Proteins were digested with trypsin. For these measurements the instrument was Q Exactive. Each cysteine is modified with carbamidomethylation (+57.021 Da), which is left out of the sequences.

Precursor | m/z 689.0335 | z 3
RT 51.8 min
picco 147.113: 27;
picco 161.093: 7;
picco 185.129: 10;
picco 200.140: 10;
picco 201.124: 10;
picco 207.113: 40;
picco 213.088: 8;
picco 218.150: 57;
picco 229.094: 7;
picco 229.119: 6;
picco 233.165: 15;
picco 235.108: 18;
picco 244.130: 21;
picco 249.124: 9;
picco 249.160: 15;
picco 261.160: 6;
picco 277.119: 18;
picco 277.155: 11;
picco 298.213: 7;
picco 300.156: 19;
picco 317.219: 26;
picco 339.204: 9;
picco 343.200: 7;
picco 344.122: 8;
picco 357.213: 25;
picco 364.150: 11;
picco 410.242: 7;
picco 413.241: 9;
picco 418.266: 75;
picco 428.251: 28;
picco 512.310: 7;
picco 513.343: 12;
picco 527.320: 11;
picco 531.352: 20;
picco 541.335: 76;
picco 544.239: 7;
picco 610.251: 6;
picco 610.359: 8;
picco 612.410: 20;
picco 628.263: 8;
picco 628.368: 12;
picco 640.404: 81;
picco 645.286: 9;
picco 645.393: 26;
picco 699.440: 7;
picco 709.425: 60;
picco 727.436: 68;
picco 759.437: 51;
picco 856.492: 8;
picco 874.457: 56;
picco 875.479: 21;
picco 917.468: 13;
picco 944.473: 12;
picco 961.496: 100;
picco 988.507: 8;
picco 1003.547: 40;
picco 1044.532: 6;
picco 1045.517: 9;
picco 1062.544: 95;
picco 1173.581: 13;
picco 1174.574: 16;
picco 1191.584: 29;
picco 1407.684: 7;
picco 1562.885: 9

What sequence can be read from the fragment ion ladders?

The 3+ precursor at m/z 689.0335 corresponds to a neutral mass of 2064.079 Da.

y series, read from the C-terminus, starting from water plus a proton (19.018):
y1 147.113: +128.095 = K
y2 218.150: +71.037 = A
y3 317.219: +99.069 = V
y4 418.266: +101.047 = T
y5 531.352: +113.086 = L/I
y6 645.393: +114.041 = N
y7 759.437: +114.044 = N
y8 874.457: +115.020 = D
y9 961.496: +87.039 = S
y10 1062.544: +101.048 = T
y11 1191.584: +129.040 = E
The gap from the last y ion to the whole peptide (MH+) is 873.50, which corresponds to a stretch that the mass alone does not identify

From a start of one proton (1.007), the b ions read from the N-terminal end:
b2 244.130: +243.123 = a gap (could be D + K, or R + S, in either order)
b3 357.213: +113.083 = L/I
b4 428.251: +71.038 = A
b5 541.335: +113.084 = L/I
b6 640.404: +99.069 = V
b7 727.436: +87.032 = S
b9 1003.547: +276.111 = a gap (could be E + F, in either order)

From b 727.436, y 1191.584 and the neutral mass: 147.07 = F

From these steps alone: (243.123 Da)LALVSFETSDNNLTVAK. Any L could be I.

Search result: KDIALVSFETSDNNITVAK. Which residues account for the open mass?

KD accounts for the 243.123 gap (calc. 243.122).
The peptide's calculated mass is 2064.074 Da.

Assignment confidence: 0.99
Annotation:
y1: 147.113
y2: 218.150
y3: 317.219
y4: 418.266
y5: 531.352
y6: 645.393
y7: 759.437
y8: 874.457
y9: 961.496
y10: 1062.544
y11: 1191.584
b2: 244.130
b3: 357.213
b4: 428.251
b5: 541.335
b6: 640.404
b7: 727.436
b9: 1003.547
y2-H2O: 200.140
y2-NH3: 201.124
y5-H2O: 513.343
y6-NH3: 628.368
y9-NH3: 944.473
y10-H2O: 1044.532
y10-NH3: 1045.517
y11-H2O: 1173.581
y13-H2O: 1407.684
b3-H2O: 339.204
b4-H2O: 410.242
b7-H2O: 709.425
b8-H2O: 856.492
a6: 612.410
a7: 699.440
int IA: 185.129
int SF-CO: 207.113
int NN: 229.094
int DI: 229.119
int SF: 235.108
int FE-CO: 249.124
int FE: 277.119
int IAL: 298.213
int DIA: 300.156
int DNN: 344.122
int SFE: 364.150
int DIAL: 413.241
y11-H2O isotope: 1174.574